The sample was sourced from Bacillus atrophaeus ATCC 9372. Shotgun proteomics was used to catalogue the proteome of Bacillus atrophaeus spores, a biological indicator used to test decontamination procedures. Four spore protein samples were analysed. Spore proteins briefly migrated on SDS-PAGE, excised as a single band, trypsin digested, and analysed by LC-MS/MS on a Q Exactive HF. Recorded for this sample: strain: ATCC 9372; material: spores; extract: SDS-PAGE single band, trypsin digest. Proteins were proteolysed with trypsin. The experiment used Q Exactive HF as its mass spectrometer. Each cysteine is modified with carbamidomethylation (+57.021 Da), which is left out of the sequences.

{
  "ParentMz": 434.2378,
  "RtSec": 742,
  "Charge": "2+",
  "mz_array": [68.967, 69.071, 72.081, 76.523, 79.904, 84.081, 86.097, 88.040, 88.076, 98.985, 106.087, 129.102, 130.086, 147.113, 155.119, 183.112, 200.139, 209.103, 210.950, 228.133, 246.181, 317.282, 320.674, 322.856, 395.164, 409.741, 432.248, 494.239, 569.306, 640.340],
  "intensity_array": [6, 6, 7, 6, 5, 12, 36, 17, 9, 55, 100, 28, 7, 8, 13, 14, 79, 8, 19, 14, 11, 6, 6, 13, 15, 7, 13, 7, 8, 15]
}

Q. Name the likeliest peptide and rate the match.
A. NIAHGEVK - almost certain

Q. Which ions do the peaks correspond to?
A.
ion	m/z
immonium V	72.081
immonium K-NH3	84.081
immonium L/I	86.097
y1-H2O	129.102
y1-NH3	130.086
y1	147.113
a2	200.139
b2	228.133
y2	246.181
y6++	320.674
AHGE internal	395.164
y4	432.248
y5	569.306
y6	640.340

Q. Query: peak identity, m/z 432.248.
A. Assignment for m/z 432.248: y4, i.e. the last 4 residues (GEVK), charge 1+.

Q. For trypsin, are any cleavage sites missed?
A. The peptide contains none.